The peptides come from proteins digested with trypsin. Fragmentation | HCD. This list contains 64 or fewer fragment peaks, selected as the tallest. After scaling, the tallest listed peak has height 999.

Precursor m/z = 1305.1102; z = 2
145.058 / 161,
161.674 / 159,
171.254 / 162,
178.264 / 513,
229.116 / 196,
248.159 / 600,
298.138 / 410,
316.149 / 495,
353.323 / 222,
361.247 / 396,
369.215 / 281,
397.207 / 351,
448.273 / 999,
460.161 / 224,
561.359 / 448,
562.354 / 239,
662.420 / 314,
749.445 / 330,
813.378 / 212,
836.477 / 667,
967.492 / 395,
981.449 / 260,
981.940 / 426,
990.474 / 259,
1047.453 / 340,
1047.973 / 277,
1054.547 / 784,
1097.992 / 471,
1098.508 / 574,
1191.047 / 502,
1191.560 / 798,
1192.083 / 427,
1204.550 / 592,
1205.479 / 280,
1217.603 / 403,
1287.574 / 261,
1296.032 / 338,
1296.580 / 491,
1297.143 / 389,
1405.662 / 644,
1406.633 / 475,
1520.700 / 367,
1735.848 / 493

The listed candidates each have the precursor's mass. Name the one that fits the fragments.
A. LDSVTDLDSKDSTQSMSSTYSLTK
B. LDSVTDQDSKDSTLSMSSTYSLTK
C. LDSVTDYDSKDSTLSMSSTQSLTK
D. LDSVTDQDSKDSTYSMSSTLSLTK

(D)

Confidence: 0.99
Labelled peaks: b2 (229.116); y2 (248.159); b3-18 (298.138); b3 (316.149); y3 (361.247); b4-18 (397.207); y4 (448.273); y5 (561.359); y6 (662.420); y7 (749.445); y8 (836.477); y18-17^2 (981.449); y10 (1054.547); y20^2 (1097.992); y22^2 (1191.047); b11 (1204.550); y11 (1217.603); precursor-17^2 (1296.580); y13 (1405.662); y14 (1520.700); y16 (1735.848)